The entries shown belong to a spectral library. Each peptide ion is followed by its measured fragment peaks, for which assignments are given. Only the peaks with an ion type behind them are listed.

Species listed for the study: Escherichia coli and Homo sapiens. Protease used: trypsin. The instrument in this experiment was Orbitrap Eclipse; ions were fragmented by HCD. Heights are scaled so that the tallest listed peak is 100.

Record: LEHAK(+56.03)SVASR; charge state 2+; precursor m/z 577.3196
86.096 <6> "imm L/I"
110.071 <26> "imm H"
175.119 <16> "y1"
181.108 <4> "int(HA-28)"
209.103 <14> "int(HA)"
215.139 <8> "a2"
243.134 <4> "b2"
249.098 <5> "int(EH-18)"
267.109 <5> "int(EH)"
333.187 <7> "y3"
362.183 <4> "b3-18"
380.192 <17> "b3"
432.257 <3> "y4"
447.251 <4> "y8-18^2"
451.229 <6> "b4"
456.256 <100> "y8^2"
511.773 <9> "y9-18^2"
519.288 <20> "y5"
520.778 <8> "y9^2"
568.316 <4> "precursor-18^2"
635.351 <5> "b5"
703.409 <30> "y6"
774.446 <51> "y7"
911.504 <15> "y8"
Estimated confidence: 90%

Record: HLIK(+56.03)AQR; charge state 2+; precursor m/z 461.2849
84.044 <10> "imm Q-17"
86.096 <30> "imm L/I"
101.071 <4> "imm Q"
110.071 <100> "imm H"
112.087 <4> "imm R-17"
158.092 <5> "y1-17"
175.119 <33> "y1"
223.155 <68> "a2"
251.150 <57> "b2"
286.151 <5> "y2-17"
298.212 <5> "int(IK(+56.03))"
346.224 <14> "b3-18"
357.188 <6> "y3-17"
364.235 <5> "b3"
374.215 <8> "y3"
452.280 <5> "precursor-18^2"
558.336 <27> "y4"
671.420 <100> "y5"
784.504 <58> "y6"
Estimated confidence: 90%